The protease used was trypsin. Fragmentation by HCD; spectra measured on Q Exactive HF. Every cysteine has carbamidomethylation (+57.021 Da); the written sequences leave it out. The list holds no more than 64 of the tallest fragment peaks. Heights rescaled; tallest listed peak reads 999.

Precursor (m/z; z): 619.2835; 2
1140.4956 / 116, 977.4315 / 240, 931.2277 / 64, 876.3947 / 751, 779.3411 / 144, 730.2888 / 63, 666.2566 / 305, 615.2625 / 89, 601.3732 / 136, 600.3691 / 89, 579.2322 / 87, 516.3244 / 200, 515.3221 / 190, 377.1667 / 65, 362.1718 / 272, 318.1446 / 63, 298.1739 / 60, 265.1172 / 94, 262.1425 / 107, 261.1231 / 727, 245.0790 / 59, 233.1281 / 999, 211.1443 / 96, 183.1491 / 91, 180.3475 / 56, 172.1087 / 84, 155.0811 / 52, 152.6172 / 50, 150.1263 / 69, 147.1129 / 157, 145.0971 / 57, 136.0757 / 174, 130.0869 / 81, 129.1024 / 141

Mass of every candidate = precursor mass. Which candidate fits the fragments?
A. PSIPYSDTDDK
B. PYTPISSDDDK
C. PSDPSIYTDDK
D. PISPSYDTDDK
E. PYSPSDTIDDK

Answer: B
Matches among the b and y ions: 5 for A, 11 for B, 4 for C, 6 for D and 6 for E.

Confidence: very strong, 99%
Interpreted peaks: 233.1281 = a2, 876.3947 = y8, 261.1231 = b2, 666.2566 = y6, 362.1718 = b3, 977.4315 = y9, 136.0757 = immonium Y, 147.1129 = y1, 779.3411 = y7, 129.1024 = y1-H2O, 1140.4956 = y10, 262.1425 = y2, 211.1443 = internal PI, 265.1172 = internal YT, 183.1491 = internal PI-CO, 615.2625 = internal PISSDD, 579.2322 = y5, 130.0869 = y1-NH3, 377.1667 = y3, 298.1739 = internal PIS